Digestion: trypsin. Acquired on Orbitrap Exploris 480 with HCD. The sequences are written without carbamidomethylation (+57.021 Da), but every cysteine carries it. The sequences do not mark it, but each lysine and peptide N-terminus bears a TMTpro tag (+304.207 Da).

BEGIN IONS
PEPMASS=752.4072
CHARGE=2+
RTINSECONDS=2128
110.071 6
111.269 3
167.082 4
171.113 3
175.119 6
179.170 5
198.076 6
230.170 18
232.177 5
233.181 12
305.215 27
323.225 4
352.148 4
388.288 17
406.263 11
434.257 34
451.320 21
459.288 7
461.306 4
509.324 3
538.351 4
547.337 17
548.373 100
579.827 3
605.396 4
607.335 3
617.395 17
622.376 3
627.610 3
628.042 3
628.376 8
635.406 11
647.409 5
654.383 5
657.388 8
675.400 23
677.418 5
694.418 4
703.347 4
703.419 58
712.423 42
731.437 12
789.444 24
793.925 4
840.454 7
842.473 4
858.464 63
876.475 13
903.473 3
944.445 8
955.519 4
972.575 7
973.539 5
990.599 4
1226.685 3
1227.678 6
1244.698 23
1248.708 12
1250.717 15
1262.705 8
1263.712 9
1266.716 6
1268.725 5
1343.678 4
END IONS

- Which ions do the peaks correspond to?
  y1 (451.320); y2 (548.373); b1 (434.257); b2 (547.337); b3 (675.400); b4 (789.444); y3-H3PO4 (617.395); y4-H3PO4 (731.437); y6-H3PO4 (972.575); b3-H2O (657.388); b5-H3PO4 (858.464); b6-H3PO4 (955.519); a1 (406.263); a3 (647.409); parent-H3PO4²⁺ (703.419); cleaved tag (305.215)

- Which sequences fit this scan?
  1. ELQNS(ph)PK (confidence 0.99)